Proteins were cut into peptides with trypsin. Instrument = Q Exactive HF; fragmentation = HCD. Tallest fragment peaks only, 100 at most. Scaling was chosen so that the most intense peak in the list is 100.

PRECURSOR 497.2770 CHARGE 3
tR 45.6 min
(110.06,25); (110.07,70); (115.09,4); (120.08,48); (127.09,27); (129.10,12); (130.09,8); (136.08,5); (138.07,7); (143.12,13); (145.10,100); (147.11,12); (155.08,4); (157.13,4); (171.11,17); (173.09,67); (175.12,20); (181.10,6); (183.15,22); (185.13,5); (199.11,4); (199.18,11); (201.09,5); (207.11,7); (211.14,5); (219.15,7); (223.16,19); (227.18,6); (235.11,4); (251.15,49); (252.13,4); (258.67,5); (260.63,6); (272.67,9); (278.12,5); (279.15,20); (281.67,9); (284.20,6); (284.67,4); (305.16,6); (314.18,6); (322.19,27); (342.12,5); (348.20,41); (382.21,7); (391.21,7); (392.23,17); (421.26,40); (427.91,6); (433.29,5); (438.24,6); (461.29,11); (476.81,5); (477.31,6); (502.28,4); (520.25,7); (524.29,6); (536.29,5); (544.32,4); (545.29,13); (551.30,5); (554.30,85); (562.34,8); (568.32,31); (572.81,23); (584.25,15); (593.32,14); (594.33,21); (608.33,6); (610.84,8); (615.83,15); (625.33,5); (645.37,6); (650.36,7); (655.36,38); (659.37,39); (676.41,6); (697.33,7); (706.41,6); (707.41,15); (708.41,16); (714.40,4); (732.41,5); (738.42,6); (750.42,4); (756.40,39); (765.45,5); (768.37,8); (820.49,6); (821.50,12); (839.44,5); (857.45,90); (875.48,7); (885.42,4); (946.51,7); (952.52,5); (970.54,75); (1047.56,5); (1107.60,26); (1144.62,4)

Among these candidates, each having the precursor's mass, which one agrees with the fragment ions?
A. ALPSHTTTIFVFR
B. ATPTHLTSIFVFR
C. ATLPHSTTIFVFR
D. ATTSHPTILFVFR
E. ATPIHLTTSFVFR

Answer: E

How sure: confident, 99%
Peak annotations:
- 110.07: immonium H
- 120.08: immonium F
- 145.10: a2
- 155.08: b2-H2O
- 171.11: int. TP-CO
- 173.09: b2
- 175.12: y1
- 181.10: int. TP-H2O
- 183.15: int. PI-CO
- 199.11: int. TP
- 207.11: int. SF-CO
- 211.14: int. PI
- 223.16: int. IH-CO
- 235.11: int. SF
- 251.15: int. IH
- 252.13: b3-H2O
- 284.67: y4 2+
- 305.16: y2-NH3
- 322.19: y2
- 348.20: int. PIH
- 421.26: y3
- 461.29: int. PIHL
- 502.28: b5-H2O
- 545.29: y9-H2O 2+
- 551.30: y4-NH3
- 554.30: y9 2+
- 562.34: int. PIHLT
- 568.32: y4
- 610.84: y10 2+
- 650.36: y11-H2O 2+
- 655.36: y5
- 659.37: y11 2+
- 756.40: y6
- 839.44: y7-H2O
- 857.45: y7
- 952.52: y8-H2O
- 970.54: y8
- 1107.60: y9